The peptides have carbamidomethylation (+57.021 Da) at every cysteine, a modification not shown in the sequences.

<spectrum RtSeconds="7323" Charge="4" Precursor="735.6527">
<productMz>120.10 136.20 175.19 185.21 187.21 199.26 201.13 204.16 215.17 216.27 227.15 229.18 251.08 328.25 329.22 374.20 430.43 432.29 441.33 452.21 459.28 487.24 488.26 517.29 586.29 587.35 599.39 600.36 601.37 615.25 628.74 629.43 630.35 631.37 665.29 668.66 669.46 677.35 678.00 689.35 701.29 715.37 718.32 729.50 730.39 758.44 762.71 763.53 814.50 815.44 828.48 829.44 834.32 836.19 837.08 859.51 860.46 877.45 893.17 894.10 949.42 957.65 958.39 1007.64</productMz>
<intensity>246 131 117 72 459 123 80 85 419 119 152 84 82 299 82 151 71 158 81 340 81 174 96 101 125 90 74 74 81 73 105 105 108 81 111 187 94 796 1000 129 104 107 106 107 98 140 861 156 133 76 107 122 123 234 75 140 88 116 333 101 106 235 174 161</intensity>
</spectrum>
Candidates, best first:
* TLILPEFLVENFGIPPELIDAADTRR: 0.99
Mods: none
Molecular formula: C135H215N33O40
Calculated monoisotopic mass: 2938.5804 Da
Explained intensity: 44%
Bonds covered: 13 of 25
Organism: Salmonella phage
Explained peaks:
120.10: F immonium
175.19: y1+
187.21: a2+
215.17: b2+
328.25: b3+
432.29: y3+
441.33: b4+
459.28: y8++
600.36: y5-H2O+
601.37: y5-NH3+
677.35: y12++
689.35: y6+
762.71: y14++
814.50: b7+
815.44: b7+ iso1
836.19: y15++
893.17: y16++
957.65: y17++

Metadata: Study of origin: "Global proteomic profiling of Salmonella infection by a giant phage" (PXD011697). This one is from Salmonella phage SPN3US. Conditions of this sample: material: cells; medium: M9CA medium with glucose. Digestion enzyme: trypsin. Analysis was carried out on Orbitrap Fusion Lumos. MS2 resolution: low (0.5 m/z tolerance).